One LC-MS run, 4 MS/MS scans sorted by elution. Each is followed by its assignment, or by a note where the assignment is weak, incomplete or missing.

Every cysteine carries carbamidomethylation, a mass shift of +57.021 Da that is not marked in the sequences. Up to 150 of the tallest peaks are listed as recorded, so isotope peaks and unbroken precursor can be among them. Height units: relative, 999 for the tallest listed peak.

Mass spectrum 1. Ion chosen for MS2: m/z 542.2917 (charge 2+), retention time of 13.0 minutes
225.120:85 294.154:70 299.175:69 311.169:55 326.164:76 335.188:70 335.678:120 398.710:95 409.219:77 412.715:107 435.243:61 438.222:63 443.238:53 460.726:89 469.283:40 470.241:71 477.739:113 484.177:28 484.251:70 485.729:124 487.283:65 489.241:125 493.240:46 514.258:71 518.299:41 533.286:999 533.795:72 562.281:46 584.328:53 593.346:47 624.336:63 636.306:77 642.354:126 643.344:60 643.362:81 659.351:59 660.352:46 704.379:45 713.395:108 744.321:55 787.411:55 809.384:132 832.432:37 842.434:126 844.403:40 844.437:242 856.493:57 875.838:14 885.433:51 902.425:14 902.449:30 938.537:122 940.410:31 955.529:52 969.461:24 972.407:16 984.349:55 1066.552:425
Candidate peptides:
1. QLEAHGLTSK: very high
Error: -2.9 ppm
Annotated peaks: 225.120 [b_2-NH3], 335.188 [y_3], 409.219 [int. HGLT], 412.715 [y_8-H2O^2+], 460.726 [b_9-NH3^2+], 487.283 [y_5-H2O], 533.286 [p-H2O^2+], 624.336 [y_6-H2O], 636.306 [b_6], 642.354 [y_6], 643.362 [y_6 isotope], 713.395 [y_7], 832.432 [b_8-H2O], 842.434 [y_8], 955.529 [y_9]

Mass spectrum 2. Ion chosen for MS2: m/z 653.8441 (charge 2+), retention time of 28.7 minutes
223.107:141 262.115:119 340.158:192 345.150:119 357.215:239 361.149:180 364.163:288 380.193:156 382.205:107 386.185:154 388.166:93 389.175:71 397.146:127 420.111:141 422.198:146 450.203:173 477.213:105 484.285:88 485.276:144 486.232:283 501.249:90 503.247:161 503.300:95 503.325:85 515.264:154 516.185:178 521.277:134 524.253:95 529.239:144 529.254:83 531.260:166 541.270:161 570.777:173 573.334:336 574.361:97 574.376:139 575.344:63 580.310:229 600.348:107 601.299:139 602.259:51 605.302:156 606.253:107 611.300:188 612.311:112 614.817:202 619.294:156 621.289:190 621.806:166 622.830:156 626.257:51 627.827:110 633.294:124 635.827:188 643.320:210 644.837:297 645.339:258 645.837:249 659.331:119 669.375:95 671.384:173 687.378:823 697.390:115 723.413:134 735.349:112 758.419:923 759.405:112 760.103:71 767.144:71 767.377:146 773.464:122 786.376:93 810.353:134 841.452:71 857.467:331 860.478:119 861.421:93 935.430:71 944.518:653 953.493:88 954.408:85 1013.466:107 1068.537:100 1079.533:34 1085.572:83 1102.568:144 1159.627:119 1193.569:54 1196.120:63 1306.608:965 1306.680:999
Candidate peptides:
1. FGGTSVANAQNIK: very high
Error: +4.5 ppm
Annotated peaks: 262.115 [b_3], 345.150 [b_4-H2O], 357.215 [y_3-NH3], 450.203 [b_5], 484.285 [y_4-H2O], 485.276 [y_4-NH3], 531.260 [b_6-H2O], 573.334 [y_5], 580.310 [y_12^2+], 644.837 [p-H2O^2+], 645.339 [p-H2O^2+ isotope], 645.837 [p-H2O^2+ 2nd isotope], 687.378 [y_6], 758.419 [y_7], 857.467 [y_8], 944.518 [y_9], 1085.572 [y_11-NH3], 1102.568 [y_11], 1159.627 [y_12], 1306.680 [p]

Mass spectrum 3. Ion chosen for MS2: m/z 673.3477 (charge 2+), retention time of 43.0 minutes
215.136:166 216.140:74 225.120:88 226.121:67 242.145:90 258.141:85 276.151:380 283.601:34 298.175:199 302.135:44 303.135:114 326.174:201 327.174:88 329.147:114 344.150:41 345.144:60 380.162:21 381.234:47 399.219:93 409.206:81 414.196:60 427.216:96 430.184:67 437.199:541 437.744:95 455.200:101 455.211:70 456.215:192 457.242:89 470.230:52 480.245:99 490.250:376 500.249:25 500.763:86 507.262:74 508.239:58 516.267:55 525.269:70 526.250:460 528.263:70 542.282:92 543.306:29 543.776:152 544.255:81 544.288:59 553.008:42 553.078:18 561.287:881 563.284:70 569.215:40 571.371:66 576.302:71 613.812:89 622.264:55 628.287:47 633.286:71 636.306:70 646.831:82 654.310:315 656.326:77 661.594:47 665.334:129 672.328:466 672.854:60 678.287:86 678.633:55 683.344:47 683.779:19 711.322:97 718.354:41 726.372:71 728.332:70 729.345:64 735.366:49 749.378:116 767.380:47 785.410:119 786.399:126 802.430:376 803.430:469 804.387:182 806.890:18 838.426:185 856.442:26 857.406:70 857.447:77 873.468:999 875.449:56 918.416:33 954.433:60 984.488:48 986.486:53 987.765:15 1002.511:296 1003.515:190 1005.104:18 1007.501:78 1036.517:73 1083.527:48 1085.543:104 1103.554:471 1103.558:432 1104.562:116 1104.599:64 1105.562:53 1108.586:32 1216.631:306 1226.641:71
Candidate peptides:
1. ELTEAQIADVEK: very high
Error: +2.7 ppm
Annotated peaks: 215.136 [a_2], 225.120 [b_2-H2O], 258.141 [y_2-H2O], 276.151 [y_2], 302.135 [int. TEA], 326.174 [b_3-H2O], 327.174 [b_3-H2O isotope], 329.147 [int. EAQ], 455.211 [b_4-H2O], 490.250 [y_4], 516.267 [a_5], 526.250 [b_5-H2O], 544.255 [b_5], 561.287 [y_5], 654.310 [b_6-H2O], 785.410 [b_7], 802.430 [y_7], 838.426 [b_8-H2O], 856.442 [b_8], 873.468 [y_8], 954.433 [b_9-NH3], 1002.511 [y_9], 1003.515 [y_9 isotope], 1085.543 [y_10-H2O], 1103.558 [y_10], 1104.562 [y_10 isotope], 1105.562 [y_10 2nd isotope], 1216.631 [y_11]

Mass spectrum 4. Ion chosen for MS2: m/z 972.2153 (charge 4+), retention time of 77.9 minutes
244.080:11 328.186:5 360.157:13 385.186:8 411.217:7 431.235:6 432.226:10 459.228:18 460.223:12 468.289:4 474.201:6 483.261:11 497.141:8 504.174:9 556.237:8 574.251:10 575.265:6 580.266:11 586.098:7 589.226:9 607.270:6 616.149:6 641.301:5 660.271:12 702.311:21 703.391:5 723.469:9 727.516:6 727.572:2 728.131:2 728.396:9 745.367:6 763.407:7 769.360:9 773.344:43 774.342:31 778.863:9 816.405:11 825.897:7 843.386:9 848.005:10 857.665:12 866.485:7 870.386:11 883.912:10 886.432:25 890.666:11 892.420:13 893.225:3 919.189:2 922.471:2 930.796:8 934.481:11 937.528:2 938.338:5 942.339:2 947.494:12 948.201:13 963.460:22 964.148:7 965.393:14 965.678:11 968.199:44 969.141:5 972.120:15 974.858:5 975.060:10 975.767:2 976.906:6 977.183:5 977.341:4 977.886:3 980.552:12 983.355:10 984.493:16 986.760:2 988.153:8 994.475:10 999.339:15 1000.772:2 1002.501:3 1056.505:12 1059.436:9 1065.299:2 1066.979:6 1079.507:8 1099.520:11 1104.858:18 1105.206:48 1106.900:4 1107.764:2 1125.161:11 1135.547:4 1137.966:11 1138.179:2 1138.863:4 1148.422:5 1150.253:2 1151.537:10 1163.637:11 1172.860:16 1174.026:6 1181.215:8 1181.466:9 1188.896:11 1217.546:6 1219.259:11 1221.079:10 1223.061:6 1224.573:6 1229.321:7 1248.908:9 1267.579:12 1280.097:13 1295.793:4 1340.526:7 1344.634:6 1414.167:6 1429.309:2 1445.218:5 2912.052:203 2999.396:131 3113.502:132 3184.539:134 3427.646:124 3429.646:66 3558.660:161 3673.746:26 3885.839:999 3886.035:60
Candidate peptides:
1. VDIMDQAINTNIIVDHVSGSFEHNYAWDNTEPLK: low
Annotated peaks: 328.186 [b_3], 360.157 [int. DIM], 431.235 [a_4], 459.228 [b_4], 468.289 [y_4-H2O], 556.237 [b_5-H2O], 574.251 [b_5], 702.311 [b_6], 773.344 [b_7], 774.342 [b_7 isotope], 816.405 [y_7], 886.432 [b_8], 984.493 [y_8-H2O], 1002.501 [y_8], 1056.505 [y_9-NH3], 1104.858 [y_29^3+], 1135.547 [b_21^2+], 1223.061 [y_21^2+], 1224.573 [y_32^3+], 3113.502 [y_27], 3184.539 [y_28], 3427.646 [y_30], 3558.660 [y_31], 3885.839 [p]

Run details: The biological material was derived from Flavobacterium johnsoniae. Sample conditions: medium: CYE medium. Protein digestion was performed with trypsin. MS used: timsTOF Pro.